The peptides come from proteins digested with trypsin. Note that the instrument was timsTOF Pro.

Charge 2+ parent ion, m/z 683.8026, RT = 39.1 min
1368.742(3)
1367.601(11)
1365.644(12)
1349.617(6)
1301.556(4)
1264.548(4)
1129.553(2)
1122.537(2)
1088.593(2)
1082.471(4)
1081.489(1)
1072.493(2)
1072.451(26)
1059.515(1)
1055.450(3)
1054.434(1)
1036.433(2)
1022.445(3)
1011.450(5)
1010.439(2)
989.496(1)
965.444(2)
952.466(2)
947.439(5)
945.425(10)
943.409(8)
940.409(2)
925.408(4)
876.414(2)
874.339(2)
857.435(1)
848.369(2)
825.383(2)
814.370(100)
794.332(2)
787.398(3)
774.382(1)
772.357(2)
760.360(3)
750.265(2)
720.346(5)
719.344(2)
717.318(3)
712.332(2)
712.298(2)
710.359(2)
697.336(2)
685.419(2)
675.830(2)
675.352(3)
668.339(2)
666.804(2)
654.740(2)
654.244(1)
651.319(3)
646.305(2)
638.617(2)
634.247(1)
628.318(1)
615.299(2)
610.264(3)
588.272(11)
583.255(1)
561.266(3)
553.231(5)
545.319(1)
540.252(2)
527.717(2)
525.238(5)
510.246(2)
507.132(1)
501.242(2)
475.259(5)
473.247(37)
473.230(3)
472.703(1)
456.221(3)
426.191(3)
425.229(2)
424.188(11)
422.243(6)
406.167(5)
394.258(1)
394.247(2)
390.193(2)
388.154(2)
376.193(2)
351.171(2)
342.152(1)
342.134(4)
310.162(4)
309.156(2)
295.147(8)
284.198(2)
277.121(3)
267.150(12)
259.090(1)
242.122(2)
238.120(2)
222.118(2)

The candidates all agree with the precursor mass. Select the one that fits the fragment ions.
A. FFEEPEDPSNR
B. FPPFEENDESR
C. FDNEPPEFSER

Answer: A
Count the b and y ions that match: 11 for A, 1 for B and 1 for C.

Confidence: 99%
Fragment assignments:
ion	m/z
a2	267.150
b2	295.147
y3	376.193
b3	424.188
y4-NH3	456.221
y4	473.247
a4	525.238
y9-H2O++	527.717
b4	553.231
y5	588.272
y10++	610.264
y6	717.318
y7	814.370
y8-H2O	925.408
y8	943.409
y9-H2O	1054.434
y9	1072.451